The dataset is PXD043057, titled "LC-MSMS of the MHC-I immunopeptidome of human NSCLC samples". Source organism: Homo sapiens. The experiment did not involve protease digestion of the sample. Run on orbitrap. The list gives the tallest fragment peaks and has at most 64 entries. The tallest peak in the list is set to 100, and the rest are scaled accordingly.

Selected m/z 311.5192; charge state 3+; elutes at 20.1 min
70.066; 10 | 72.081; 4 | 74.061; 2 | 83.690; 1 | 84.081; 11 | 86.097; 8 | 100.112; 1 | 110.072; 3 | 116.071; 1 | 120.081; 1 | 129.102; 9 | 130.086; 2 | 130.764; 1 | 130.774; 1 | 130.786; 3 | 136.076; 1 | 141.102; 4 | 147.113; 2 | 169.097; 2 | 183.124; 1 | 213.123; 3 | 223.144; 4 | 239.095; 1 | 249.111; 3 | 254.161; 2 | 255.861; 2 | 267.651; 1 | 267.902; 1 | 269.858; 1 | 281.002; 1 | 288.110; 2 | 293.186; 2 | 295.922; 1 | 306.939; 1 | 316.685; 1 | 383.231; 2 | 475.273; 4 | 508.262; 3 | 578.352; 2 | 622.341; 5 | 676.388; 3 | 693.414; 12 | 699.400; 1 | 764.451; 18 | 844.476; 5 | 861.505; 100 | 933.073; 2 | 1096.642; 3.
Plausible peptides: {"APAPRRAPP": 0.75, "APAARPPRP": 0.15}
Fragment assignments, assuming the first: 861.505 y8 | 764.451 y7 | 693.414 y6 | 70.066 immonium P | 844.476 y8-NH3 | 141.102 a2 | 475.273 b5-H2O | 213.123 y2 | 676.388 y6-NH3 | 169.097 b2 | 578.352 internal-PAPRR | 254.161 internal-PR | 116.071 y1 | 316.685 b6-NH3++